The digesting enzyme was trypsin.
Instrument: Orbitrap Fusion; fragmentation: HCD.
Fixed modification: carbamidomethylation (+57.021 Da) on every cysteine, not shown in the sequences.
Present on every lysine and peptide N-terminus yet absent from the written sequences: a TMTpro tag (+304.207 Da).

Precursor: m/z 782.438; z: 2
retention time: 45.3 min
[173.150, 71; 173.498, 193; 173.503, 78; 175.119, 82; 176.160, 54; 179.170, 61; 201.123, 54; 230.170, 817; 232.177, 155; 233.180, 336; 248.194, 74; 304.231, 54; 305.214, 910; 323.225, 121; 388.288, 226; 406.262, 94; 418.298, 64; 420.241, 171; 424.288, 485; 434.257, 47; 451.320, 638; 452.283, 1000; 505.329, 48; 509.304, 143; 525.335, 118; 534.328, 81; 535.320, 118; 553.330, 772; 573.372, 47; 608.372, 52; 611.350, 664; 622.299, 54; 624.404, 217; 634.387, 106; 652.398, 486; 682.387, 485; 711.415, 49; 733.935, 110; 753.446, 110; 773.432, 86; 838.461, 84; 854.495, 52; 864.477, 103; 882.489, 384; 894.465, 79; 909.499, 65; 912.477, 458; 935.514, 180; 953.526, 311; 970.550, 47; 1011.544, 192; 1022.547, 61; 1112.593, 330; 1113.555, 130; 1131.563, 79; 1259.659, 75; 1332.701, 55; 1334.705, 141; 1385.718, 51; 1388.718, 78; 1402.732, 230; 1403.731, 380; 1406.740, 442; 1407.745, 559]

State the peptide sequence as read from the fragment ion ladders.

Precursor m/z = 782.438, charge = 2+, neutral mass = 1562.861 Da.

Reading the y ions from the C-terminus, with water plus a proton (19.018) as the start:
y1 451.320: +432.302 = K(+304.21)
y2 611.350: +160.030 = C(+57.02)
y3 682.387: +71.037 = A
y5 912.477: +230.090 = maybe E + T, or M + V; order not shown
y6 1011.544: +99.067 = V
y7 1112.593: +101.049 = T
Remainder from the last y ion to MH+: 451.28 = F with the terminal +304.21

b ladder, read from the N-terminal end, beginning with a proton (1.007):
b1 452.283: +451.276 = F with the terminal +304.21
b2 553.330: +101.047 = T
b3 652.398: +99.068 = V
b5 882.489: +230.091 = maybe E + T, or M + V; order not shown
b6 953.526: +71.037 = A
b7 1113.555: +160.029 = C(+57.02)
Going from the last b ion to the whole peptide (MH+ minus water): 432.30 = K(+304.21)

These singly charged ions give only part of the sequence: FTV[230.091]ACK.

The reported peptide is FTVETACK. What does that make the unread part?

- ET: calculated 230.090, observed 230.091
Total: 1562.862 Da calculated, 1562.861 Da from the precursor.

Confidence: 99%
Peaks accounted for: [(201.123, "TV internal"), (305.214, "whole tag"), (424.288, "a1"), (451.320, "y1"), (452.283, "b1"), (525.335, "a2"), (535.320, "b2-H2O"), (553.330, "b2"), (611.350, "y2"), (624.404, "a3"), (634.387, "b3-H2O"), (652.398, "b3"), (682.387, "y3"), (773.432, "p-H2O(2+)"), (854.495, "a5"), (864.477, "b5-H2O"), (882.489, "b5"), (894.465, "y5-H2O"), (912.477, "y5"), (935.514, "b6-H2O"), (953.526, "b6"), (1011.544, "y6"), (1112.593, "y7"), (1113.555, "b7")]